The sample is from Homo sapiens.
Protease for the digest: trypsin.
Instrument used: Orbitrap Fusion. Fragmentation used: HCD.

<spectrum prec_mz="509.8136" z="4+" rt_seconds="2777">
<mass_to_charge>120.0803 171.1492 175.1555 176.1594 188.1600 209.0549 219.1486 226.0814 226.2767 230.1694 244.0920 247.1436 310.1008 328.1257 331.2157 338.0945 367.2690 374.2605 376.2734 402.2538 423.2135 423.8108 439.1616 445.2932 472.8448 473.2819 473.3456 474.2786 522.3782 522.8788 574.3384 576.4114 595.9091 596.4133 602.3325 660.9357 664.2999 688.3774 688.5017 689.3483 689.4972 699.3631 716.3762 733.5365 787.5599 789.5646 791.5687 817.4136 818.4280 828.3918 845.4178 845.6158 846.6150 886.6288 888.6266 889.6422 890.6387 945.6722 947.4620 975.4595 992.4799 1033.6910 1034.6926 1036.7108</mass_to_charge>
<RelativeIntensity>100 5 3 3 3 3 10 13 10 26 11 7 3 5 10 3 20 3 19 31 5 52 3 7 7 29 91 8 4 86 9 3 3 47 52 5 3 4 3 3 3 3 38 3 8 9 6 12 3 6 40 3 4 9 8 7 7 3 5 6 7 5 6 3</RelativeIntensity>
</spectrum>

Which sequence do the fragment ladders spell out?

The precursor m/z of 509.8136 at charge 4+ translates to a neutral mass of 2035.225 Da.

y series, read from the C-terminus, starting from water plus a proton (19.018):
y1 376.2734: +357.2556 = K(+229.16)
y2 733.5365: +357.2631 = K(+229.16)
y3 846.6150: +113.0785 = L/I
Subtracting the last y ion from MH+: 1189.62 = a gap (residues unknown)

b-ion series, N-terminus onward, starting at 1.007 (a proton):
b1 331.2157: +330.2084 = T with the terminal +229.16
b2 402.2538: +71.0381 = A
b4 602.3325: +200.0787 = maybe A + E; order not shown
b5 716.3762: +114.0437 = N
b6 845.4178: +129.0416 = E
b7 992.4799: +147.0621 = F

Given the precursor mass, the b ion at 992.4799 and the y ion at 846.6150 break bonds that are 198.14 apart: possibly V + V

Putting the steps together: [TMT6plex]-TA[200.0787 Da]NEF[198.14 Da]LK[TMT6plex]K[TMT6plex]. This is not a full sequence. Read L as L or I.

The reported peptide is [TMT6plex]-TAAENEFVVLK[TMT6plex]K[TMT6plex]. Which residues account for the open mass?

AE accounts for the 200.0787 gap (calc. 200.080).
VV accounts for the 198.14 gap (calc. 198.137).
Peptide mass: 2035.229 Da (calculated).

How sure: confident
Fragment annotation:
- imm(F), 120.0803
- y4(2+), 473.3456
- y5(2+), 522.8788
- b4, 602.3325
- y3(2+), 423.8108
- y6(2+), 596.4133
- b6, 845.4178
- b5, 716.3762
- b2, 402.2538
- whole tag, 230.1694
- y2(2+), 367.2690
- y1, 376.2734
- internal EN-H2O, 226.0814
- internal EN, 244.0920
- internal FV-CO, 219.1486
- b1, 331.2157
- a4, 574.3384
- b7, 992.4799
- internal FV, 247.1436
- a3, 445.2932
- b6-NH3, 828.3918
- b7-NH3, 975.4595
- y7(2+), 660.9357
- a5, 688.3774
- y3, 846.6150
- a2, 374.2605
- y2, 733.5365